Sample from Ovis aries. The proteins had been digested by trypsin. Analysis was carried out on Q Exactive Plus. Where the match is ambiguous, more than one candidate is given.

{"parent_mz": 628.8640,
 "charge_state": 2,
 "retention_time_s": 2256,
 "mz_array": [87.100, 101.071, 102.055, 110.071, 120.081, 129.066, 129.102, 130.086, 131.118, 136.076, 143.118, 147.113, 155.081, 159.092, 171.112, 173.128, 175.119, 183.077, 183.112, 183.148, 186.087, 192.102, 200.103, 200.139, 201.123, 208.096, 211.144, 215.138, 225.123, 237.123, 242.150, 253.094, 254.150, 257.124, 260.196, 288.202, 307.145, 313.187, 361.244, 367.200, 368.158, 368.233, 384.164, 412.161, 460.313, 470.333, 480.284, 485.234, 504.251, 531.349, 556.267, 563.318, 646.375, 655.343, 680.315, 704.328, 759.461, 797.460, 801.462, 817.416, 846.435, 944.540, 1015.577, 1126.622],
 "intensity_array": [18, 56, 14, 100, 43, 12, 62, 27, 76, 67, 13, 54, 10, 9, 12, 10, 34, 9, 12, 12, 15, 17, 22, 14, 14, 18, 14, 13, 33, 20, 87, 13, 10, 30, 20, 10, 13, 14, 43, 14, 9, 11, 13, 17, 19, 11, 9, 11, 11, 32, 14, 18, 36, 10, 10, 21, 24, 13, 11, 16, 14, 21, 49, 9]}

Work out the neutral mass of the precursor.
The value is 1255.713 Da, the product of (m/z − 1.00728) and 2.

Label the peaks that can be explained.
242.150 b2, 129.102 y1-H2O, 101.071 immonium Q, 147.113 y1, 1015.577 y10, 361.244 y3, 646.375 y6, 225.123 b2-NH3, 531.349 y5, 257.124 internal QAG, 130.086 y1-NH3, 759.461 y7, 944.540 y9, 260.196 y2, 460.313 y4, 563.318 y11-H2O²⁺, 313.187 b3

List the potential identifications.
IQAGQIDAVTLK
How sure: near certain, 99%
Close rivals: none

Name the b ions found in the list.
b2 and b3.

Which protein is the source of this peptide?
Melanotransferrin (JEQ12_001462, A0A836D7H8), residues 390 to 401; the same sequence is also encoded elsewhere (other genes: 1).